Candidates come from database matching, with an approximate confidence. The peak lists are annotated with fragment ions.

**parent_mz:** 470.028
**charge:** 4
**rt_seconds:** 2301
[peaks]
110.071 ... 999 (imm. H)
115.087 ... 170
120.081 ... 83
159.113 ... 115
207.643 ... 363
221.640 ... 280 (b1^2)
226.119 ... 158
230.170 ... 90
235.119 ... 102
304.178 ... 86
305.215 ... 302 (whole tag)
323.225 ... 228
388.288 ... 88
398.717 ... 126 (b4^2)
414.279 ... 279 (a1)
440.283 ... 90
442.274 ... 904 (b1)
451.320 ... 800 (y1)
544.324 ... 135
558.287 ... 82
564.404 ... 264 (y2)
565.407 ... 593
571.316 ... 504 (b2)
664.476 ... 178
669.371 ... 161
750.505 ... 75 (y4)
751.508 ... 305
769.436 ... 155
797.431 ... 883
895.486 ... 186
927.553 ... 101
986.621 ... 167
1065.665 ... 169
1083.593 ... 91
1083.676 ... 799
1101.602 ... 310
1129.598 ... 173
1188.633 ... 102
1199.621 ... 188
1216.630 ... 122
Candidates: {"(+304.21)-HEPQPPHSVLK(+304.21)": 0.99}
Modified residues: a TMTpro tag on the N-terminus and a TMTpro tag on K11
Molecular formula: C73[13C]14H139N19[15N]4O22
Explained intensity: 41%
From protein: NCK interacting protein with SH3 domain (Nckipsd, D3ZWX4)
Residues whose order the peaks leave open: P3-Q4, P5-H7, S8-V9

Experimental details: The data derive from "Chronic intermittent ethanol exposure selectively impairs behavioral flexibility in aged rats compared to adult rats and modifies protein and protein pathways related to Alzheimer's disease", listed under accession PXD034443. The material is from Rattus norvegicus. Recorded for this sample: material: hippocampus; time: young adult (8 weeks old at start); tmt mix: ethanol gavage and water gavage rats; fraction: 1. Enzyme: trypsin. The instrument in this experiment was Q Exactive HF.